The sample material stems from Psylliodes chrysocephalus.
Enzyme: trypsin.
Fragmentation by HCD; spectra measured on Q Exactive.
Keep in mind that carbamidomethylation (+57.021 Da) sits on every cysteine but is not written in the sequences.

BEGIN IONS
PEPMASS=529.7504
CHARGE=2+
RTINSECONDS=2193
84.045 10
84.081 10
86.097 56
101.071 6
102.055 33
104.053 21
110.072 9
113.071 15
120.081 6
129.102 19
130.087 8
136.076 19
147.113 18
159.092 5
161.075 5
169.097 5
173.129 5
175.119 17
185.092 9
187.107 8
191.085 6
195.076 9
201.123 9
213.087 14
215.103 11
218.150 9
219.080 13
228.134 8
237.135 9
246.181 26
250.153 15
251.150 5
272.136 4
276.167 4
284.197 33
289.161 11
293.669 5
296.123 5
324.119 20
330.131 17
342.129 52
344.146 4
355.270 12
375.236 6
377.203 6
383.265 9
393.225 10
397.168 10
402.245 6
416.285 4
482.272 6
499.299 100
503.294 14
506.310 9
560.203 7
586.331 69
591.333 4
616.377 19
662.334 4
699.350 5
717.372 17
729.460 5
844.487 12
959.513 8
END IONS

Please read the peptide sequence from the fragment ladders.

Precursor m/z 529.7504 at 2+ works out to 1057.486 Da neutral mass.

y series from the C-terminal end, starting value H2O + H+ (19.018):
y1 175.119: +156.101 = R
y2 289.161: +114.042 = N
y3 402.245: +113.084 = L/I
y4 499.299: +97.054 = P
y5 586.331: +87.032 = S
y6 717.372: +131.041 = M
Final y -> MH+: 341.12 = residues left unassigned

b ions in order from the N-terminus, measured from a proton (1.007):
b2 213.087: +212.080 = a gap that fits D + P (order open)
b3 342.129: +129.042 = E
b5 560.203: +218.074 = a gap that fits A + M(+15.99), or M + S (order open)

Result: {212.080}EMSPLNR, incomplete where a mass is shown. I and L are not distinguished.

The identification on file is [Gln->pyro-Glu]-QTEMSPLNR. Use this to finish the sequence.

[Gln->pyro-Glu]-QT accounts for the 212.080 gap (calc. 212.080).
Total: 1057.486 Da calculated, 1057.486 Da from the precursor.

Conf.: high
Ions assigned:
| m/z | ion |
|---|---|
| 175.119 | y1+ |
| 289.161 | y2+ |
| 402.245 | y3+ |
| 499.299 | y4+ |
| 250.153 | y4++ |
| 586.331 | y5+ |
| 293.669 | y5++ |
| 717.372 | y6+ |
| 213.087 | b2+ |
| 342.129 | b3+ |
| 560.203 | b5+ |
| 272.136 | y2-NH3+ |
| 482.272 | y4-NH3+ |
| 195.076 | b2-H2O+ |
| 324.119 | b3-H2O+ |
| 84.045 | a1+ |
| 185.092 | a2+ |
| 191.085 | internal MS-CO |
| 219.080 | internal MS |
| 228.134 | internal LN |
| 86.097 | imm(L/I) |
| 101.071 | imm(Q) |
| 102.055 | imm(E) |
| 104.053 | imm(M) |
Likely also present: VDDLLQVTR/2 at m/z 529.80, with b2+ 215.103, y2+ 276.167, b3+ 330.131, y3+ 375.236, y4+ 503.294, y5+ 616.377, y6+ 729.460, y7+ 844.487, y8+ 959.513